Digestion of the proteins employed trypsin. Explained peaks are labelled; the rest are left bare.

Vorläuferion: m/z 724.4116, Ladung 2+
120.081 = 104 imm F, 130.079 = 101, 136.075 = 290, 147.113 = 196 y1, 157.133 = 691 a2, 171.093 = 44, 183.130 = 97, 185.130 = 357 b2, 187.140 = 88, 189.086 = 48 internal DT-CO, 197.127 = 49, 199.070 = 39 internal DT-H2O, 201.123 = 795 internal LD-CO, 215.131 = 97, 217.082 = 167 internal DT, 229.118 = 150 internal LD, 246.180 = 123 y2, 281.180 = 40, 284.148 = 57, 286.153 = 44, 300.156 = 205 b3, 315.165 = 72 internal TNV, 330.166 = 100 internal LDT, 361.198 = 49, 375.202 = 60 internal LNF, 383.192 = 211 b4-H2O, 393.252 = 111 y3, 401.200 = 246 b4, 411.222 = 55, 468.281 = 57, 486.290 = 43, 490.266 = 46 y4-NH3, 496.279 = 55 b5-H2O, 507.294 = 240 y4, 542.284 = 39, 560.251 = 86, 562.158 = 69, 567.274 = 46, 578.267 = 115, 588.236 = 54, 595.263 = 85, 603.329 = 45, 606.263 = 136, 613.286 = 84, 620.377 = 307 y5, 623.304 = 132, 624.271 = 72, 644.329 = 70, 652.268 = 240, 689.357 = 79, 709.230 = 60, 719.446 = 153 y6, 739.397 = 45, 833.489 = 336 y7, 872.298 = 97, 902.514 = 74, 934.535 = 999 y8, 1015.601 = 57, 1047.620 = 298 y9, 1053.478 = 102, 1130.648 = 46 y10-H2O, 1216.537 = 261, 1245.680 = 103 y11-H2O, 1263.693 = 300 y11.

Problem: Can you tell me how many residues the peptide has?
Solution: 13 residues.

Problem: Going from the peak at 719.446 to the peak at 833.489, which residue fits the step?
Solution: They sit 114.043 apart, and that matches asparagine (N) (residue mass 114.043).

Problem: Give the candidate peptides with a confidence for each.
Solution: ALDTLTNVLNFVK 99%

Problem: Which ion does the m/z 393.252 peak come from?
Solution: Identity of m/z 393.252: y3 - the last 3 residues (FVK), charge 1+.

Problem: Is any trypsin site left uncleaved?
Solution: None.

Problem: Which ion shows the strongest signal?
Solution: Peak m/z 934.535 -> y8: the last 8 residues (TNVLNFVK), charge 1+.

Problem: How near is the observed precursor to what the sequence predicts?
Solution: The calculated value is m/z 724.4114, and the resulting error is +0.3 ppm.